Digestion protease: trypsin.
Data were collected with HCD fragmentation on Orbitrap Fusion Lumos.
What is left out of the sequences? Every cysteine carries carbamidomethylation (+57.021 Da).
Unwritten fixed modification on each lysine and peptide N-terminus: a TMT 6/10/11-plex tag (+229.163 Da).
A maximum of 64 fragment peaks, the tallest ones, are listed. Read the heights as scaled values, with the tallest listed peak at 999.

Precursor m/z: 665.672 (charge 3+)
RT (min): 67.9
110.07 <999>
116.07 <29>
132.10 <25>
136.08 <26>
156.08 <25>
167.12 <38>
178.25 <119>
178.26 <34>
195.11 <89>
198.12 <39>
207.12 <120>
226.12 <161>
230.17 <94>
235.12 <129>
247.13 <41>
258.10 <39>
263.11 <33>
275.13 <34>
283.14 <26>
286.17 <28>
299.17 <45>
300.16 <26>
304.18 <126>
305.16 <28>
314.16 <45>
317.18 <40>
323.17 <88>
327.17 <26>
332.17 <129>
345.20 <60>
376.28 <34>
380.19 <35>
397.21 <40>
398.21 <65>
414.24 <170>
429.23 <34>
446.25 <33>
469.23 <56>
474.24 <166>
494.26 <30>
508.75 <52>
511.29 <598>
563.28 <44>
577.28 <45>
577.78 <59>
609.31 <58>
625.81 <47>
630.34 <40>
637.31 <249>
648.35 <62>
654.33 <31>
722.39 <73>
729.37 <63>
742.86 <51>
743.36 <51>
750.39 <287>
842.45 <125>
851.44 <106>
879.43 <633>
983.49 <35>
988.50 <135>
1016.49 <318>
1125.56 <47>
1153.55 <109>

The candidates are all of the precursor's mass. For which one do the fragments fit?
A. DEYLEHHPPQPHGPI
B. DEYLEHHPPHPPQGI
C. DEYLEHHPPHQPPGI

Which one? B, DEYLEHHPPHPPQGI. How many b and y ions match? 13 for A, 17 for B and 15 for C.

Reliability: 0.99
Interpreted peaks: imm. H at 110.07, y1 at 132.10, imm. Y at 136.08, internal PP-CO at 167.12, internal PP at 195.11, internal PQ-CO at 198.12, internal HP-CO at 207.12, internal PQ at 226.12, intact tag at 230.17, internal HP at 235.12, internal HH-CO at 247.13, internal HH at 275.13, internal PQG at 283.14, y3-H2O at 299.17, y3-NH3 at 300.16, y3 at 317.18, internal PPQ at 323.17, internal HPP at 332.17, b1 at 345.20, internal LEH at 380.19, y4-NH3 at 397.21, y4 at 414.24, internal PPHP at 429.23, a2 at 446.25, internal HHPP at 469.23, b2 at 474.24, y5-NH3 at 494.26, b6^2+ at 508.75, y5 at 511.29, b7^2+ at 577.28, b7^2+ M+1 at 577.78, a3 at 609.31, b8^2+ at 625.81, b3 at 637.31, y6 at 648.35, internal PPHPPQ at 654.33, a4 at 722.39, b10^2+ at 742.86, b10^2+ M+1 at 743.36, b4 at 750.39, y8 at 842.45, a5 at 851.44, b5 at 879.43, a6 at 988.50, b6 at 1016.49, a7 at 1125.56, b7 at 1153.55